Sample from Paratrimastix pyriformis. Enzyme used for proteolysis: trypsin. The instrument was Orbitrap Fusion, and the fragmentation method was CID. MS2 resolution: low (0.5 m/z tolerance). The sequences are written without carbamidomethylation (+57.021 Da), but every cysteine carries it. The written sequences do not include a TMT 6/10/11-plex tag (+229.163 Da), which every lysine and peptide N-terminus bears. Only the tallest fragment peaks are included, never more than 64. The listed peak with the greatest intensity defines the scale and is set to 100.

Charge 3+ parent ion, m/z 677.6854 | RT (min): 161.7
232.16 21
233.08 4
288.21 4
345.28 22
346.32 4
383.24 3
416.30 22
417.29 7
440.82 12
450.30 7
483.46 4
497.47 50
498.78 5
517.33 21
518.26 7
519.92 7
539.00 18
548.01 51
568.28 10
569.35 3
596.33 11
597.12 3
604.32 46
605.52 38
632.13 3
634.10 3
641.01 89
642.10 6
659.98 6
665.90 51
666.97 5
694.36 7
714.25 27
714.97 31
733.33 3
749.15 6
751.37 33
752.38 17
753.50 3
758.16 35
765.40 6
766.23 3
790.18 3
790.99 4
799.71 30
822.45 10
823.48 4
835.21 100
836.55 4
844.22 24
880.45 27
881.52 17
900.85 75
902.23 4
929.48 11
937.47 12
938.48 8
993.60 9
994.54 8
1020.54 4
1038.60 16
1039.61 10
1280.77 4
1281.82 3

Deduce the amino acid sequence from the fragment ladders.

The precursor appears at m/z 677.6854 with charge 3+; its neutral mass is 2030.034 Da.

y ions, from the C-terminus, starting at water plus a proton (19.018):
y2 232.16: +213.14 = a gap consistent with G + R, or N + V
y3 345.28: +113.12 = L/I
y4 416.30: +71.02 = A
y5 517.33: +101.03 = T
y6 604.32: +86.99 = S
y7 751.37: +147.05 = F
y8 822.45: +71.08 = A
y9 937.47: +115.02 = D
y10 1038.60: +101.13 = T
Difference between MH+ and the last y ion: 992.44 = a gap, not read here

b series, reading in from the N-terminus, initial value a proton (1.007):
b2 450.30: +449.29 = a gap consistent with G + Y, after taking off the terminal +229.16
b4 694.36: +244.06 = a gap consistent with D + E, or F + P, or L/I + M, or M(+15.99) + P
b5 765.40: +71.04 = A
b6 880.45: +115.05 = D
b7 993.60: +113.15 = L/I
b 1280.77: +287.17 = a gap consistent with M + R, or T + W

Reading, N- to C-terminus: [449.29 Da][244.06 Da]ADLTDAFSTAL[213.14 Da] (unresolved stretches are given as masses). L = Leu or Ile.

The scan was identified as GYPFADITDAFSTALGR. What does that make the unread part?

(+229.16)-GY accounts for the 449.29 gap (calc. 449.248).
PF accounts for the 244.06 gap (calc. 244.121).
GR accounts for the 213.14 gap (calc. 213.123).
Whole peptide: calculated 2030.031 Da, measured 2030.034.

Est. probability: 99%
Identified fragments:
* 835.21 = b_14-H2O++
* 641.01 = b_10++
* 900.85 = b_15++
* 548.01 = b_8++
* 497.47 = b_7++
* 604.32 = y_6+
* 758.16 = b_12++
* 751.37 = y_7+
* 799.71 = b_13-H2O++
* 880.45 = b_6+
* 714.25 = b_11++
* 844.22 = b_14++
* 345.28 = y_3+
* 416.30 = y_4+
* 232.16 = y_2+
* 517.33 = y_5+
* 539.00 = b_8-H2O++
* 752.38 = y_7+ 13C
* 881.52 = b_6+ 13C
* 1038.60 = y_10+
* 937.47 = y_9+
* 440.82 = b_6++
* 596.33 = b_9-H2O++
* 1039.61 = y_10+ 13C
* 822.45 = y_8+
* 993.60 = b_7+
* 938.48 = y_9+ 13C
* 518.26 = y_5+ 13C
* 450.30 = b_2+
* 519.92 = y_10++
* 417.29 = y_4+ 13C
* 694.36 = b_4+
* 765.40 = b_5+
* 823.48 = y_8+ 13C
* 1280.77 = b_10+
* 1020.54 = y_10-H2O+
* 634.10 = y_12++
* 733.33 = y_7-H2O+
* 1281.82 = b_10+ 13C
* 766.23 = b_5+ 13C